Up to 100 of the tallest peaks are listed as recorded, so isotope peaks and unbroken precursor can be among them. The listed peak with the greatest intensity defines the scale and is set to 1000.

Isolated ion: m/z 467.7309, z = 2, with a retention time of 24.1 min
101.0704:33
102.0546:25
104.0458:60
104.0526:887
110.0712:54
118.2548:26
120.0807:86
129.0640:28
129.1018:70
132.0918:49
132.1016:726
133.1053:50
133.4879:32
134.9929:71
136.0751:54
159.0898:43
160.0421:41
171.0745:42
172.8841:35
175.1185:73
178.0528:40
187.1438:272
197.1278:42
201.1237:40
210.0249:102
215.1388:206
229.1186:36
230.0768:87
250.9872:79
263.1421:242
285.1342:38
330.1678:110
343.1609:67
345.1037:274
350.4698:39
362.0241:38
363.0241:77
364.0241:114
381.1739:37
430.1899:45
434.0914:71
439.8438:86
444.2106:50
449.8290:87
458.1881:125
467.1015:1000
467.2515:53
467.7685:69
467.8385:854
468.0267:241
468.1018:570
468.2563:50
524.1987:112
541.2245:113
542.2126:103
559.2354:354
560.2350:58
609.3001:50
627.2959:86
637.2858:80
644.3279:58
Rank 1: TLDNDIML [98%]
Elemental formula: C39H67N9O15S
Error: -0.5 ppm
Bonds covered: 6 of 7
Precursor neutral mass: 933.447 Da
Order not shown by the fragments: T1-L2
Fragment ions: imm M at 104.05, y1+ at 132.10, y1+ M+1 at 133.11, a2+ at 187.14, b2-H2O+ at 197.13, internal LD-CO at 201.12, b2+ at 215.14, internal LD at 229.12, internal DN at 230.08, y2+ at 263.14, b3+ at 330.17, internal LDN at 343.16, internal DND at 345.10, b4+ at 444.21, internal LDND at 458.19, b5-H2O+ at 541.22, b5-NH3+ at 542.21, b5+ at 559.24, b5+ M+1 at 560.24

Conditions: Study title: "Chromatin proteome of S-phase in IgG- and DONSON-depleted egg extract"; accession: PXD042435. Sample species: Xenopus laevis. Experimental condition: material: egg extract replicating chromatin; fraction: band 01. Digestion was done with trypsin. Instrument for these spectra: Orbitrap Fusion Lumos.